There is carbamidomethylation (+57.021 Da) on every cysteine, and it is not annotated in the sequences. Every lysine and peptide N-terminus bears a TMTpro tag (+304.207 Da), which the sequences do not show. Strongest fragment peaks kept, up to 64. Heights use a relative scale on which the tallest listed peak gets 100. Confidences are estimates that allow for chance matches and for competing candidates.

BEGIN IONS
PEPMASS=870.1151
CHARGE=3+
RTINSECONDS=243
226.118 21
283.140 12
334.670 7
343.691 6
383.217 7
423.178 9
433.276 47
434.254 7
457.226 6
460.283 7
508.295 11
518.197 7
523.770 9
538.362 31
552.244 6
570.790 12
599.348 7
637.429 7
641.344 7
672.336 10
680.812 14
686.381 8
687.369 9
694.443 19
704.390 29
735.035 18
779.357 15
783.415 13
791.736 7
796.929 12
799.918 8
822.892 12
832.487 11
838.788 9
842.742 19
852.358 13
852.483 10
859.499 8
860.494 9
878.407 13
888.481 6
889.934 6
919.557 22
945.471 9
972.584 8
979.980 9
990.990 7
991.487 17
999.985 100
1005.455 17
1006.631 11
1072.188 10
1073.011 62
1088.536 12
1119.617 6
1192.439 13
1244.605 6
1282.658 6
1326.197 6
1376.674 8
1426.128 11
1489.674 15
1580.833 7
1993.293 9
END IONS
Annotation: y2 = 538.362, y3 = 637.429, y4 = 694.443, y6 = 919.557, y6²⁺ = 460.283, y20²⁺ = 1088.536, b1 = 433.276, b4 = 704.390, b6 = 888.481, b13 = 1489.674, b3-H2O = 599.348, b4-H2O = 686.381, b4-NH3 = 687.369, internal-PQG = 283.140
Best hit: QPSSPSGEGDGGELSPQGVSK 0.90
PTMs: only the fixed ones
Theoretical neutral mass: 2607.3273 Da
Precursor error: -1.5 ppm
Intensity explained: 26%
Bond coverage: 8 of 20
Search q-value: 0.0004
Taxon: Homo sapiens
Observed mass: 2607.323 Da
Order not fixed by the main ion series: P2-S4, P5-S6, G7-E13, L14-S15, P16-Q17, S20-K21

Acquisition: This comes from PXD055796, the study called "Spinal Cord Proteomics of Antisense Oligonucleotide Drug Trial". This sample is of Homo sapiens origin. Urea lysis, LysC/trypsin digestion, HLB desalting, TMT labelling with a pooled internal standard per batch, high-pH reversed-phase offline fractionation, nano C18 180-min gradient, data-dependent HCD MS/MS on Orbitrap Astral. For digestion, trypsin was used. The measurements used Orbitrap Astral as the mass spectrometer and HCD for fragmentation.